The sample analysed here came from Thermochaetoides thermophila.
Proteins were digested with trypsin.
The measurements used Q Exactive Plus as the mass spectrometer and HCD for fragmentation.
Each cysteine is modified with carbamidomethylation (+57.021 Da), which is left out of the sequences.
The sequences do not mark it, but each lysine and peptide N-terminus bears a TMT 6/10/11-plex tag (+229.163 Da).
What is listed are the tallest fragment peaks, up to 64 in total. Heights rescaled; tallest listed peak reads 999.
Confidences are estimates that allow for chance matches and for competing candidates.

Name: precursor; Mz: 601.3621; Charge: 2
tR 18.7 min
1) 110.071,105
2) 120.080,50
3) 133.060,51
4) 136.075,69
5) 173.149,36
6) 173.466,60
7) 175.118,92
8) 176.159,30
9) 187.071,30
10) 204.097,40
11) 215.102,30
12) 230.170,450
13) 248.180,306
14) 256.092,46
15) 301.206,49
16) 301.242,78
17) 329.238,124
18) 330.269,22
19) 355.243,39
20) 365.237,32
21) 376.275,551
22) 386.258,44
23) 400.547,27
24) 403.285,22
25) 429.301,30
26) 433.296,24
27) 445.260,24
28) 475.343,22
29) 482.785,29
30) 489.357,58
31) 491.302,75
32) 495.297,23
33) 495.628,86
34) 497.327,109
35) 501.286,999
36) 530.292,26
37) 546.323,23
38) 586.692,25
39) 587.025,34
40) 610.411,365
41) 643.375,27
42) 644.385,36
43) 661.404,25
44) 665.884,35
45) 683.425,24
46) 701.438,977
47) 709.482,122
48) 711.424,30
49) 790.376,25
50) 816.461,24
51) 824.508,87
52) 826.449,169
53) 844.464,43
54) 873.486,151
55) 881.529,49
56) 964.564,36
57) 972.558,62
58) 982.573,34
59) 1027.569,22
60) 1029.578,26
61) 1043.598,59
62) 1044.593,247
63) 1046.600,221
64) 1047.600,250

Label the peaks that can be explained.
230.170 intact tag
301.242 a1+
329.238 b1+
376.275 y1+
386.258 b2+
491.302 y2+
501.286 b3+
683.425 y4-H2O+
701.438 y4+
711.424 b5+
816.461 y5+
826.449 b6+
873.486 y6+

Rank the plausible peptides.
VGDPLDK [95%]

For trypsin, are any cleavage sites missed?
The peptide contains none.